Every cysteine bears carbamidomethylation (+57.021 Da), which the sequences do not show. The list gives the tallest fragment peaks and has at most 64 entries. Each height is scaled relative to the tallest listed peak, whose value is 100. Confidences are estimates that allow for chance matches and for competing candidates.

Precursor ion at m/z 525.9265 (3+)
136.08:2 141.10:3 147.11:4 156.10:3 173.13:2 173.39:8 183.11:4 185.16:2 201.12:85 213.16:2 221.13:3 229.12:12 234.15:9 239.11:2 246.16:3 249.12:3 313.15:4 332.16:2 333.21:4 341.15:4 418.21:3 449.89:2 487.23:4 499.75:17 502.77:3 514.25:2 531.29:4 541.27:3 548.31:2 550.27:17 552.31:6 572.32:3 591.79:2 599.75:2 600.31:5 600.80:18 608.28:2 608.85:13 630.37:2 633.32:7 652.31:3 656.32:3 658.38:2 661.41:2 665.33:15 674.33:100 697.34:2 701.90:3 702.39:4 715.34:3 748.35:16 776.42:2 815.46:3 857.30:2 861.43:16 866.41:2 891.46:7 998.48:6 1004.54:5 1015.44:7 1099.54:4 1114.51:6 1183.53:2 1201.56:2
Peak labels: 147.11 y1; 234.15 y2; 333.21 y3; 633.32 y6; 748.35 y7; 861.43 y8; 998.48 y9; 499.75 y9++; 1099.54 y10; 550.27 y10++; 600.80 y11++; 674.33 y12++; 449.89 y12+++; 229.12 b2; 715.34 b6; 541.27 y10-H2O++; 591.79 y11-H2O++; 665.33 y12-H2O++; 201.12 a2; 221.13 FT-CO internal; 239.11 TH internal; 249.12 FT internal; 487.23 FTTH internal
Sequences that fit:
#1 DIFTTHLDGQDVSK (prob. 99%)
Mods: none
Chemical formula: C68H106N18O25
Theoretical neutral mass: 1574.7577 Da
Explained intensity: 71%
Protein match: Uncharacterized protein (FEAC_28590, A0A0D8FT40)
Protein positions: 163-176
Precursor neutral mass: 1574.758 Da

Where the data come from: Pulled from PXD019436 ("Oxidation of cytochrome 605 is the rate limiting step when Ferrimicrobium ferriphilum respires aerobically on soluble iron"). Organism(s): Ferrimicrobium acidiphilum DSM 19497. The study asks which respiratory proteins let the acidophilic actinobacterium Ferrimicrobium acidiphilum oxidise extracellular ferrous iron, combining in situ absorbance kinetics on intact cells with genomic and proteomic analysis. For the proteome, a single cell pellet was digested and fractionated offline into 12 fractions, each analysed by LC-MS/MS. Conditions of this sample: run type: fraction series; strain: DSM 19497; material: cells; fraction: basic reverse phase fraction 07. Protein cleavage by trypsin. Instrument and fragmentation method: Orbitrap Fusion, HCD.